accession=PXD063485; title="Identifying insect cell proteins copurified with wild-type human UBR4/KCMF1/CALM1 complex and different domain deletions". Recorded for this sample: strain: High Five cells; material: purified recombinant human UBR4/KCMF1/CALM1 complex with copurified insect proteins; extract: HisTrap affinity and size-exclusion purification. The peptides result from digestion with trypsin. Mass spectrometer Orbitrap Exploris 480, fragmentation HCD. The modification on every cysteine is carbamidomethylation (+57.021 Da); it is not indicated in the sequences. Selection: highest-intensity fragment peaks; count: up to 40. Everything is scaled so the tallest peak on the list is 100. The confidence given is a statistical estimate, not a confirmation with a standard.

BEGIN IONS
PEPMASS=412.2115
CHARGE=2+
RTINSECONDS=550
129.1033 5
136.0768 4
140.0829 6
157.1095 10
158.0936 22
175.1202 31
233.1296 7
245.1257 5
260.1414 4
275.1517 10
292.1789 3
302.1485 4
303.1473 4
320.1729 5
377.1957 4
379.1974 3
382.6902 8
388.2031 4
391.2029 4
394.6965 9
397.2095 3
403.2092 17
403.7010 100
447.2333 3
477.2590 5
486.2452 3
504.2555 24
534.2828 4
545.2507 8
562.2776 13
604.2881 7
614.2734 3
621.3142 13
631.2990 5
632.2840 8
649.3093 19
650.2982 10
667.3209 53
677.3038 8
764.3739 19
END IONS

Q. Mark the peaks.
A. y1 +R (175.1202); y4 +QGS (447.2333); y5 +G (504.2555); y6 +Y (667.3209); b2 +RY (320.1729); b3 +G (377.1957); b5 +QG (562.2776); b6 +S (649.3093); y1-H2O (157.1095); y1-NH3 (158.0936); y2-NH3 (245.1257); y3-NH3 (302.1485); y5-H2O (486.2452); y6-NH3 (650.2982); b2-NH3 (303.1473); b5-NH3 (545.2507); b6-H2O (631.2990); b6-NH3 (632.2840); a2 (292.1789); a5 (534.2828); a6 (621.3142); precursor-H2O(2+) (403.2092); precursor-NH3(2+) (403.7010); imm(Y) (136.0768)

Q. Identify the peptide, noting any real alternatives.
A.
#1 RYGQGSR - near certain, 99%

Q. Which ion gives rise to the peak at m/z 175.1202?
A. m/z 175.1202 is labelled y1, which refers to the last residue (R), charge 1+.

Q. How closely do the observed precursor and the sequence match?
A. m/z calculated: 412.2121. Resulting error: -1.5 ppm.

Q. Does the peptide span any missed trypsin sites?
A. 1 altogether: after R1.